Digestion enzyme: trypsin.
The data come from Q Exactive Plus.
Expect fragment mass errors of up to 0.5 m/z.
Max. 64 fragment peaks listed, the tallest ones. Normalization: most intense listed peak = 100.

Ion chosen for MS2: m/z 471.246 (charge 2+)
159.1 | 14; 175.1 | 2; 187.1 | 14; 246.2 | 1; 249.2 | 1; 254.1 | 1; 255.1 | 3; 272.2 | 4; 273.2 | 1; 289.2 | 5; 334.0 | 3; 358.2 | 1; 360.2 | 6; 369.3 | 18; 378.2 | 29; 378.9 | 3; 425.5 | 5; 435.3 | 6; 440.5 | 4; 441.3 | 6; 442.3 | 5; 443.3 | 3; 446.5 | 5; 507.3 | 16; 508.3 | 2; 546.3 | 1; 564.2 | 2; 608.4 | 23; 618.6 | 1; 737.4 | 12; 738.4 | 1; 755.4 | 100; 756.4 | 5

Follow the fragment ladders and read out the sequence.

In neutral form, the 2+ precursor at m/z 471.246 has a mass of 940.477 Da.

The y ions, taken from the C-terminus, build up from water plus a proton (19.018):
y1 175.1: +156.1 = R
y2 246.2: +71.1 = A
y3 360.2: +114.0 = N
y4 507.3: +147.1 = F
y5 608.4: +101.1 = T
y6 755.4: +147.0 = F
From the final y ion to the full peptide (MH+): 186.1 = a gap, perhaps W, or A + D, or E + G, or S + V

b series from the N-terminal end, starting value H+ (1.007):
b(n) 187.1: +186.1 = a gap, perhaps W, or A + D, or E + G, or S + V
b(n) 435.3: +248.2 = a gap, perhaps F + T, or M(+15.99) + T

These singly charged ions give only part of the sequence: <186.1>FTFNAR.

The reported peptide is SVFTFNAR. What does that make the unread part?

186.1: SV, 186.100 by calculation
Peptide mass: 940.477 Da (calculated).

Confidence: very strong, 99%
Interpreted peaks: {"y6": 755.4, "y6++": 378.2, "y5": 608.4, "y6-H2O++": 369.3, "y4": 507.3, "a2": 159.1, "b2": 187.1, "y6-H2O": 737.4, "b4": 435.3, "y3": 360.2, "y6 isotope": 756.4, "y1": 175.1, "y4 isotope": 508.3, "y2": 246.2}